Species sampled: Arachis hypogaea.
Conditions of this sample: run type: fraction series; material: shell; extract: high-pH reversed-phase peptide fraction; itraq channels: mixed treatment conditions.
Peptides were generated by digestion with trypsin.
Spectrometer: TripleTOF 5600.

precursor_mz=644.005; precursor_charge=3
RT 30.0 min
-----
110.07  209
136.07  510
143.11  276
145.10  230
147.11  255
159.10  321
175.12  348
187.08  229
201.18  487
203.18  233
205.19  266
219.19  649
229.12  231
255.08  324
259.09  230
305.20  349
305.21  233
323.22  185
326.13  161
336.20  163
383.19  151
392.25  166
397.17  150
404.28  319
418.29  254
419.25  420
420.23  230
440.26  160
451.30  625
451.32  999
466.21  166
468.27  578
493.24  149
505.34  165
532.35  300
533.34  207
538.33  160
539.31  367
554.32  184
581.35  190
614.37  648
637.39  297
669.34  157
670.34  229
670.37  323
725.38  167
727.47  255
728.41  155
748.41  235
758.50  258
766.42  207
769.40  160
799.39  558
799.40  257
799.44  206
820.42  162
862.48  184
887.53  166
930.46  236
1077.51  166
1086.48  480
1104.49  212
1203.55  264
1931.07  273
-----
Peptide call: (itraq8)-YAMEMSSVIYK(itraq8)
Confidence in the match: almost certain
Mods: an iTRAQ 8-plex tag on the N-terminus and an iTRAQ 8-plex tag on K11
Intensity explained: 28%
Backbone bonds with an ion: 8 of 10
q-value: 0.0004
Order not shown by the fragments: M5-S7
Assigned peaks:
-----
110.07  209 = none
136.07  510 = immonium Y
143.11  276 = none
145.10  230 = none
147.11  255 = none
159.10  321 = none
175.12  348 = none
187.08  229 = none
201.18  487 = none
203.18  233 = none
205.19  266 = none
219.19  649 = none
229.12  231 = none
255.08  324 = none
259.09  230 = none
305.20  349 = none
305.21  233 = none
323.22  185 = none
326.13  161 = none
336.20  163 = none
383.19  151 = none
392.25  166 = none
397.17  150 = none
404.28  319 = none
418.29  254 = none
419.25  420 = none
420.23  230 = none
440.26  160 = none
451.30  625 = none
451.32  999 = y1
466.21  166 = none
468.27  578 = b1
493.24  149 = none
505.34  165 = none
532.35  300 = none
533.34  207 = none
538.33  160 = none
539.31  367 = b2
554.32  184 = none
581.35  190 = none
614.37  648 = y2
637.39  297 = none
669.34  157 = none
670.34  229 = b3
670.37  323 = none
725.38  167 = none
727.47  255 = y3
728.41  155 = none
748.41  235 = none
758.50  258 = none
766.42  207 = none
769.40  160 = none
799.39  558 = b4
799.40  257 = none
799.44  206 = none
820.42  162 = none
862.48  184 = none
887.53  166 = none
930.46  236 = none
1077.51  166 = none
1086.48  480 = b7-H2O
1104.49  212 = b7
1203.55  264 = b8
1931.07  273 = none
-----